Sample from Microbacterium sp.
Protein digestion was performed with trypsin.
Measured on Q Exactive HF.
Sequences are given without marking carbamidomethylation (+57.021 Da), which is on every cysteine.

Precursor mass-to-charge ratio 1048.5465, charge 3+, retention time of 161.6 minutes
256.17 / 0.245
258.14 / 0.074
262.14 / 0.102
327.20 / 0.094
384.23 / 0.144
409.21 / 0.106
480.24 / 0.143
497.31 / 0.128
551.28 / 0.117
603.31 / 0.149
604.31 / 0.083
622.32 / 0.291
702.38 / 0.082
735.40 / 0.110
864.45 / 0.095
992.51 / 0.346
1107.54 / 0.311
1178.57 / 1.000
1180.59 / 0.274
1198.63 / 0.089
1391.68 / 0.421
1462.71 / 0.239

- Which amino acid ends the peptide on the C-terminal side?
  That is lysine (K).

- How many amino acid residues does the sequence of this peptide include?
  The peptide is 34 residues long.

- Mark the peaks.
  y(2) 262.14
y(3) 409.21
y(4) 480.24
y(5) 551.28
y(6) 622.32
y(7) 735.40
y(8) 864.45
y(10) 992.51
y(11) 1107.54
y(12) 1178.57
y(14) 1391.68
y(15) 1462.71
b(3) 256.17
b(4) 327.20
b(5) 384.23
b(6) 497.31
y(6)-H2O 604.31
b(14)-H2O 1180.59
int. GLS 258.14

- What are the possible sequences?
  LAAAGLSANDGLGSILSGLANVADGAEIAAAFDK
Probability correct: 0.99
Alternatives: none

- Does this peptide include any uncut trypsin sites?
  No missed sites.

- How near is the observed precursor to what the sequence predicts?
  From the calculated m/z, 1048.5455, an error of +1.0 ppm follows.

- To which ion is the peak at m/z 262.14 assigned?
  Peak at m/z 262.14, assigned y(2): the last 2 residues (DK), charge 1+.